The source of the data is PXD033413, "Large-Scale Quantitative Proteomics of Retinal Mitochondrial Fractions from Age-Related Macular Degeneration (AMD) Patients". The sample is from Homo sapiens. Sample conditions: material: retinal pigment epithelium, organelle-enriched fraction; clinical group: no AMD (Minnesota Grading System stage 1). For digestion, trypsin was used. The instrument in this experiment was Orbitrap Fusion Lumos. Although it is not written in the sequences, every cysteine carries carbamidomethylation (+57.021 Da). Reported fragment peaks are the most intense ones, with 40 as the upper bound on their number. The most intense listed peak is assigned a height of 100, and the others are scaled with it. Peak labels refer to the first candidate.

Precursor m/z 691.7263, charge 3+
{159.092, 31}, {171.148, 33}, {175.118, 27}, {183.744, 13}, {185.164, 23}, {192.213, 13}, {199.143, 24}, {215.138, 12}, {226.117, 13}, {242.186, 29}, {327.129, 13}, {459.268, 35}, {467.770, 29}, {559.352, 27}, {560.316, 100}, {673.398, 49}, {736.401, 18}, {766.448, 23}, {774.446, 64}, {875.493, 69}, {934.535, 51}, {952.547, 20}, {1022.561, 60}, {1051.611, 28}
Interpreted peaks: a2 = 171.148, y1 = 175.118, b2 = 199.143, int TL = 215.138, int LK = 242.186, int PND = 327.129, y4 = 459.268, b9-H2O++ = 467.770, y5 = 560.316, y6 = 673.398, b7 = 766.448, y7 = 774.446, y8 = 875.493, b9-H2O = 934.535, b9 = 952.547, y9 = 1022.561, b10 = 1051.611
Best hit: VVLKPNDVSVFTTLTINGR
How sure: almost certain, 99%
Close rivals: -
Mods: none
Formula: C93H157N25O28
Precursor mass error: -2.9 ppm
Explained intensity: 83%
Cleavages seen: 10 of 18
Source protein: Rap guanine nucleotide exchange factor 4 (RAPGEF4, Q8WZA2)
Protein positions: 721-739
Taxon: Homo sapiens
Order taken from the database: L3-D7, V8-S9, I16-G18